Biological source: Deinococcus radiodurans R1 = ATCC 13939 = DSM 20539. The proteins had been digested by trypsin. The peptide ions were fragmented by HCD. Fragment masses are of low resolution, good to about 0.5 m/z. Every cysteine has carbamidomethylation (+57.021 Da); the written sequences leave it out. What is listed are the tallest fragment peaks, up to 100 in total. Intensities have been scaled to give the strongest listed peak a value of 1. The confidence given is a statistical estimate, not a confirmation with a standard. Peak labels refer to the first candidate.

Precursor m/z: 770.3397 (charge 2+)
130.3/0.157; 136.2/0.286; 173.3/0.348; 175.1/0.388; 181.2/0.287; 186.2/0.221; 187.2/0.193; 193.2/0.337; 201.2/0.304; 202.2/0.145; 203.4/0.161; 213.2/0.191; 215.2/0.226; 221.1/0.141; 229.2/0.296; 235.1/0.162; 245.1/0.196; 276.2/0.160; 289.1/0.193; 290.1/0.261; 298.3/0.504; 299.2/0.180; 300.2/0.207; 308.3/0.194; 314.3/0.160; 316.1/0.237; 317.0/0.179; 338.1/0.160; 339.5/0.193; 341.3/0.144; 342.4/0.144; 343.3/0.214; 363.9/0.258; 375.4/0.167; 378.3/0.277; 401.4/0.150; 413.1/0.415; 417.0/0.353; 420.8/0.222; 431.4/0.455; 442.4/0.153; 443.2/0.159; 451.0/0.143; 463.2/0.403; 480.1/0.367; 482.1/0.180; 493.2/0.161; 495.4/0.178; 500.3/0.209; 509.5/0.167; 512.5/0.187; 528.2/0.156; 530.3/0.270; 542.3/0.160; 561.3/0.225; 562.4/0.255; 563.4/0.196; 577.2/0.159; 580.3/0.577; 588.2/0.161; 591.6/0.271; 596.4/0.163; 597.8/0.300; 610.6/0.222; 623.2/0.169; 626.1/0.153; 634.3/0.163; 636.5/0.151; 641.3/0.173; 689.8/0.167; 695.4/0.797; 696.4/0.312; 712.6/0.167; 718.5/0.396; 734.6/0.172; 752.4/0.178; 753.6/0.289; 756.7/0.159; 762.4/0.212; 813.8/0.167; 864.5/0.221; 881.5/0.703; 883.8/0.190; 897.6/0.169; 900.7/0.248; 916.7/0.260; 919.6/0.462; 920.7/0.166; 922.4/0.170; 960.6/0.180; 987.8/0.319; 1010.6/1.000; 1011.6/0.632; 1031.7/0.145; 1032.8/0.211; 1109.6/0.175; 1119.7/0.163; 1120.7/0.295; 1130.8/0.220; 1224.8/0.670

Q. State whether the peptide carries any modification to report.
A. No reportable modification.

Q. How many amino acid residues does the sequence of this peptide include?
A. Residues: 13.

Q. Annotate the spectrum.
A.
1010.6 → y8
695.4 → y6
881.5 → y7
1224.8 → y10
1011.6 → y8 isotope
580.3 → y5
298.3 → b3-H2O
431.4 → b4
175.1 → y1 or a2
696.4 → y6 isotope
136.2 → immonium Y
530.3 → b5
562.4 → y5-H2O
316.1 → b3
864.5 → y7-NH3
343.3 → y3-NH3
512.5 → b5-H2O
960.6 → b8
1109.6 → y9
641.3 → b6-H2O
203.4 → b2
342.4 → y3-H2O

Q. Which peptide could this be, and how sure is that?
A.
#1 DSLDVEWDYGGQR (0.99)